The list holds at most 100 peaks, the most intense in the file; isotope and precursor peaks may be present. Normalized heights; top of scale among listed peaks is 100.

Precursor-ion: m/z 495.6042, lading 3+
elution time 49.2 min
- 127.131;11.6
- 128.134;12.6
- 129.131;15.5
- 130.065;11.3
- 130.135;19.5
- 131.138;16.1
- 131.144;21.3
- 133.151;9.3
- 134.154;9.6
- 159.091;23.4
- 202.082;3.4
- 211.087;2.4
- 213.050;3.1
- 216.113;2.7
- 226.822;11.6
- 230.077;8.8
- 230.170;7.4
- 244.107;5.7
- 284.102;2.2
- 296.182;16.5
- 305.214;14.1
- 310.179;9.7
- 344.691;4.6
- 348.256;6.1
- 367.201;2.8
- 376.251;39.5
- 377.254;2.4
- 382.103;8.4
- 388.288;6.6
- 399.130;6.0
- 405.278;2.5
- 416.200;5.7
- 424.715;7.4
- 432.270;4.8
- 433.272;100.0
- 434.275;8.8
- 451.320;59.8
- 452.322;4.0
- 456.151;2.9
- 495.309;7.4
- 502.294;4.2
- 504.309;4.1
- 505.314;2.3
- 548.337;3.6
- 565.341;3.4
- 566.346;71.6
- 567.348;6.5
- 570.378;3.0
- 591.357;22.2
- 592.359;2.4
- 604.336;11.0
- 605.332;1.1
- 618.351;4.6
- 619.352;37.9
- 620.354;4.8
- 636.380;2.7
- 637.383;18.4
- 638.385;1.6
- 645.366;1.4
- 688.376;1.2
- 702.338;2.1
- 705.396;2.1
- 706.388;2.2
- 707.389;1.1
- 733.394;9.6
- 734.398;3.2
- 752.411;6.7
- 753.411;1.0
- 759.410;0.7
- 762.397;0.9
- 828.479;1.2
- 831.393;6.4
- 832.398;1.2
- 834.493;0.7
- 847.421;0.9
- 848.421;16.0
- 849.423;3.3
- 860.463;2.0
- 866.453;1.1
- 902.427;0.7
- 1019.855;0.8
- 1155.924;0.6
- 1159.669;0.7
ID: [TMTpro]-AGWNDADK[TMTpro]
Match probability: 99%
Modifications: a TMTpro tag on the N-terminus and a TMTpro tag on K8; Chemical formula: C53[13C]14H103N13[15N]4O20; Calculated mass: 1483.7916 Da; Mass error: -0.6 ppm; Explained intensity: 78%; Bonds covered: 7 of 7; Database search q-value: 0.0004
Peaks accounted for: reporter 127.131, reporter 128.134, reporter 129.131, reporter 130.135, reporter 131.138, reporter 131.144, reporter 133.151, reporter 134.154, immonium W 159.091, internal-ND-CO 202.082, internal-GW-CO 216.113, internal-ND 230.077, internal-GW 244.107, tag ion 305.214, a1 348.256, b1 376.251, b1 iso1 377.254, a2 405.278, b2 433.272, b2 iso1 434.275, y1 451.320, y1 iso1 452.322, y2-H2O 548.337, y2 566.346, y2 iso1 567.348, a3 591.357, a3 iso1 592.359, b3 619.352, b3 iso1 620.354, y3 637.383, y3 iso1 638.385, a4 705.396, b4 733.394, y4-H2O 734.398, y4 752.411, y4 iso1 753.411, b5-NH3 831.393, b5-NH3 iso1 832.398, b5 848.421, b5 iso1 849.423, y5 866.453, b6-NH3 902.427

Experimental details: The sample was prepared from Bdellovibrio bacteriovorus HD100. Conditions of this sample: strain: HD100 and K-12 MG1655; material: cell pellet; genotype: wild type; medium: Ca/HEPES buffer. Digestion of the proteins employed trypsin. Data acquired on Orbitrap Fusion Lumos.